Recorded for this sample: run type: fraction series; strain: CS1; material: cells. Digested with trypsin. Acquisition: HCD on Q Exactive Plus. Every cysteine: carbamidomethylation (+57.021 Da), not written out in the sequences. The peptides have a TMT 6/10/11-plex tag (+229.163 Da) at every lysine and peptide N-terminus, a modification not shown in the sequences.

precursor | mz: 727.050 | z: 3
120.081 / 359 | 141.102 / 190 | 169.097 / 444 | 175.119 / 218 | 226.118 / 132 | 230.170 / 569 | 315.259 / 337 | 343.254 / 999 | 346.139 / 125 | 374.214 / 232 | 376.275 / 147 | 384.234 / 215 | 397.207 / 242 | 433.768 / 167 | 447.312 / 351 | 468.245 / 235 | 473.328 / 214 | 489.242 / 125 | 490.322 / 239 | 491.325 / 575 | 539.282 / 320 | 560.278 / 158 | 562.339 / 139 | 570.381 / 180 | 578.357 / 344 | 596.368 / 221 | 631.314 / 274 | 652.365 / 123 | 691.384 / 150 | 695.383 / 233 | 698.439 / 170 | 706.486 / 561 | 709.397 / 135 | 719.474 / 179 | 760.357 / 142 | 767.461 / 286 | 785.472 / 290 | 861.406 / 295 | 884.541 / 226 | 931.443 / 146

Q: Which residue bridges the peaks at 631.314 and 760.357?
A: The spacing of 129.043 matches glutamate (E), whose residue mass is 129.043.

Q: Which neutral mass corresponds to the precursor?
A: With 1.00728 as the proton mass, (m/z − 1.00728) × 3 = 2178.128 Da.

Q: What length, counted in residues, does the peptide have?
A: A total of 20 residues.

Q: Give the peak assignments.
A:
  175.119 y1
  374.214 y3
  489.242 y4
  560.278 y5
  631.314 y6
  760.357 y7
  861.406 y8
  343.254 b1
  570.381 b4
  698.439 b6
  785.472 b7
  884.541 b8
  767.461 b7-H2O
  315.259 a1
  120.081 immonium F
  230.170 whole tag

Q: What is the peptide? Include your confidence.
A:
- LGAVGASVFDTATEAADAQR	0.90

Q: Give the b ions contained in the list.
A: b1, b4, b6, b7 and b8.

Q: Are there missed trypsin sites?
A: No missed cleavages.